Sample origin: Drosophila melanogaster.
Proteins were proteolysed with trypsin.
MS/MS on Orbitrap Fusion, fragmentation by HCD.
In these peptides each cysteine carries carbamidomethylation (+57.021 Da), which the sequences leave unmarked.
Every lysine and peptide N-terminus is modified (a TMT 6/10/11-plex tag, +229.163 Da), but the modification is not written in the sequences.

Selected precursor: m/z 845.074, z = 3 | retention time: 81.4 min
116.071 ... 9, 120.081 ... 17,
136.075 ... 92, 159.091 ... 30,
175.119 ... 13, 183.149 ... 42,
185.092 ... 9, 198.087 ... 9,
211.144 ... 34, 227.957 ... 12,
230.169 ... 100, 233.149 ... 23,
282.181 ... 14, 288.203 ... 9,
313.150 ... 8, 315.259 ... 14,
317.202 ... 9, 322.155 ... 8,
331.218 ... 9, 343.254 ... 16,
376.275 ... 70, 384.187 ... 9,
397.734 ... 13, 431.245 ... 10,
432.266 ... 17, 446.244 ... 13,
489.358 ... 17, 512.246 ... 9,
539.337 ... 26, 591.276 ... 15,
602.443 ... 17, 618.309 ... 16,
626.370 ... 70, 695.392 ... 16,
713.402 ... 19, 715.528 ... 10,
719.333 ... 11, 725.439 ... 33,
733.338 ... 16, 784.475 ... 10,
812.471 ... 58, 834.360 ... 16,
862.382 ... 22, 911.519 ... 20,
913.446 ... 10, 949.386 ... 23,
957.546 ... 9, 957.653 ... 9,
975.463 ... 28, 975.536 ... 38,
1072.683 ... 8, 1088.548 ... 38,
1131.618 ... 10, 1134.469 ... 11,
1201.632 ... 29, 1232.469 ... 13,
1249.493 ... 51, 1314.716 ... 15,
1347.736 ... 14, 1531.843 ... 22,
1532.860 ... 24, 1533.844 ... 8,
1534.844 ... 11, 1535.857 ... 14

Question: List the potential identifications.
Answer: SNCQDDANDPLYWVSYK (near certain, 99%)

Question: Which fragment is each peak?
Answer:
imm(Y): 136.075
imm(W): 159.091
intact tag: 230.169
b1: 317.202
y1: 376.275
b2: 431.245
y2: 539.337
b3: 591.276
y3: 626.370
b4: 719.333
y4: 725.439
b5: 834.360
y5: 911.519
b6: 949.386
b8: 1134.469
b9-NH3: 1232.469
b9: 1249.493

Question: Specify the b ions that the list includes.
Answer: b1, b2, b3, b4, b5, b6, b8 and b9.

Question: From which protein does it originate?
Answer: Plexin A, isoform A (PlexA, Q9V491), residues 553 to 569 (other genes whose proteins hold it: 1).

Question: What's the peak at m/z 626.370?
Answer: m/z 626.370 corresponds to y3, i.e. the last 3 residues (SYK), charge 1+.

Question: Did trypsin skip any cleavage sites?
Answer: It has none.